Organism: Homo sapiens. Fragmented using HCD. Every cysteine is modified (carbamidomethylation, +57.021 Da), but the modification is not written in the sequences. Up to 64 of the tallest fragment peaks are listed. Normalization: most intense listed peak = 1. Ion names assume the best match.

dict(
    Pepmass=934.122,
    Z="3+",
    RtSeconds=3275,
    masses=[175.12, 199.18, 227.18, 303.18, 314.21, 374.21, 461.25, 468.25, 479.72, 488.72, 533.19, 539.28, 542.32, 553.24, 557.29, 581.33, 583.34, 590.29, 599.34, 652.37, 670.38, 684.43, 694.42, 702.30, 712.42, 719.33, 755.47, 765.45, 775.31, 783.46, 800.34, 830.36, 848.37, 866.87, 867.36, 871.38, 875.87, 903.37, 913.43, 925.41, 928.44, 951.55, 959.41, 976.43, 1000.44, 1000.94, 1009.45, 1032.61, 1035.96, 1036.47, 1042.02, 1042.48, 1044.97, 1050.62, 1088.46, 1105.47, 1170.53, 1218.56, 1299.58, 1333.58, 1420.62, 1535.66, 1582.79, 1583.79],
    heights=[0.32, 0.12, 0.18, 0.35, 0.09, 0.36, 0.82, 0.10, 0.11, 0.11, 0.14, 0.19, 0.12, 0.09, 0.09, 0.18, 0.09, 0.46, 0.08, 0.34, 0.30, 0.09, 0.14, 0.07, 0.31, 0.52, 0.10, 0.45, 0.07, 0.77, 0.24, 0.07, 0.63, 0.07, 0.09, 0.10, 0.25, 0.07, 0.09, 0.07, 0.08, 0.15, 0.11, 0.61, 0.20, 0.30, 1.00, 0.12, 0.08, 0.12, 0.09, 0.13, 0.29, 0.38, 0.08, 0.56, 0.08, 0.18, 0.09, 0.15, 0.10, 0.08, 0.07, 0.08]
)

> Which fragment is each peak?
ion	m/z
y1	175.12
a2	199.18
b2	227.18
y2	303.18
b3	314.21
y3	374.21
y4	461.25
y8-H2O 2+	479.72
y8 2+	488.72
b5	542.32
y9 2+	553.24
b6-H2O	581.33
y5	590.29
b6	599.34
a7	684.43
b7-H2O	694.42
y6-NH3	702.30
b7	712.42
y6	719.33
a8	755.47
b8-H2O	765.45
b8	783.46
y7-H2O	830.36
y7	848.37
y15-H2O 2+	866.87
y15-NH3 2+	867.36
y15 2+	875.87
y16 2+	925.41
parent-NH3 3+	928.44
b10	951.55
y8-NH3	959.41
y8	976.43
y18-H2O 2+	1000.44
y18-NH3 2+	1000.94
y18 2+	1009.45
b11-H2O	1032.61
y19-H2O 2+	1035.96
y19-H2O 2+ isotope	1036.47
y19 2+	1044.97
b11	1050.62
y9-NH3	1088.46
y9	1105.47
y10	1218.56
y11	1333.58
y12	1420.62
b16	1582.79
b16 isotope	1583.79

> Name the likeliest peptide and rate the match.
ILSLDGLAPAVSENSDLEQEEESAQR, probability 99%

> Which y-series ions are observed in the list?
y1, y2, y3, y4, y5, y6, y7, y8, y9, y10, y11, y12, y15, y16, y18 and y19.

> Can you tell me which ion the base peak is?
You are looking at y18 2+ at m/z 1009.45, which corresponds to the last 18 residues (PAVSENSDLEQEEESAQR), charge 2+.

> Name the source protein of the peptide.
Uncharacterized protein C19orf44 (C19orf44, Q9H6X5), residues 364 to 389.

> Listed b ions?
b2, b3, b5, b6, b7, b8, b10, b11 and b16.